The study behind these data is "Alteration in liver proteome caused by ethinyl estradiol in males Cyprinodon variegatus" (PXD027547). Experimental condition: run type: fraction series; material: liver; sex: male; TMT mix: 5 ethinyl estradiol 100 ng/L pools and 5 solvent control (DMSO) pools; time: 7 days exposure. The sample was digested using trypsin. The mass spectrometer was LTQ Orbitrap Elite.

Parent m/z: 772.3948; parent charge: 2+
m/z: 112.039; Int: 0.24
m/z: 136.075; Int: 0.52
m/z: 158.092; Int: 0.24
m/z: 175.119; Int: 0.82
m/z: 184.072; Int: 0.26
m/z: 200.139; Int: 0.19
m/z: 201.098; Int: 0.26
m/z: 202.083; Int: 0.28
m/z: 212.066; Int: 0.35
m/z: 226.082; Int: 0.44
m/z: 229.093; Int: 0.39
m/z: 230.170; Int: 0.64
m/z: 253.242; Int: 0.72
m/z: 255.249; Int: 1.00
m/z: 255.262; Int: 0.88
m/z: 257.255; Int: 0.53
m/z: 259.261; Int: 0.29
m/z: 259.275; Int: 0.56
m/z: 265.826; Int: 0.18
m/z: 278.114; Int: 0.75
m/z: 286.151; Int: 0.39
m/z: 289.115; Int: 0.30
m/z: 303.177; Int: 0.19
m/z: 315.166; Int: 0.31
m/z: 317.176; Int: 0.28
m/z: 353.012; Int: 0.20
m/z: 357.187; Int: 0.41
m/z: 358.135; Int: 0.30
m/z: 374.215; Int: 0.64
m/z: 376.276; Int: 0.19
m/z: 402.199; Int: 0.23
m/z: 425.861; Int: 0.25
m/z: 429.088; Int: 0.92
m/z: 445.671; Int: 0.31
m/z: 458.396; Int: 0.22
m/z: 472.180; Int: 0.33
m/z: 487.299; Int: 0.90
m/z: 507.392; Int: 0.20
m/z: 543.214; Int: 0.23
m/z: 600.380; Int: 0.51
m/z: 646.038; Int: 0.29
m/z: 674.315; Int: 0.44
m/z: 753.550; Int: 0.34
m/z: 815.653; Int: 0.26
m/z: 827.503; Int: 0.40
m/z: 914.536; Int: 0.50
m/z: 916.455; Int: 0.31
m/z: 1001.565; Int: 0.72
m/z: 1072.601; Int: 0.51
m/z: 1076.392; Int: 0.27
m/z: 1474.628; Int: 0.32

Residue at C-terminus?
Arginine (R).

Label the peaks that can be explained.
487.299 -> y4 | 175.119 -> y1 | 1001.565 -> y9 | 374.215 -> y3 | 1072.601 -> y10 | 600.380 -> y5 | 914.536 -> y8 | 226.082 -> b2-H2O | 357.187 -> y3-NH3 | 827.503 -> y7 | 286.151 -> y2-NH3 | 472.180 -> b4 | 315.166 -> int SNL | 358.135 -> b3 | 289.115 -> int SSN | 158.092 -> y1-NH3 | 543.214 -> b5 | 402.199 -> int SSNL | 303.177 -> y2

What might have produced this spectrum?
[Acetyl]-SNNNASSNLIIAQR
Confidence: 0.99

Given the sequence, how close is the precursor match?
That is an error of 0.0 ppm, since the calculated m/z is 772.3948.

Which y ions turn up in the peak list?
y1, y2, y3, y4, y5, y7, y8, y9 and y10.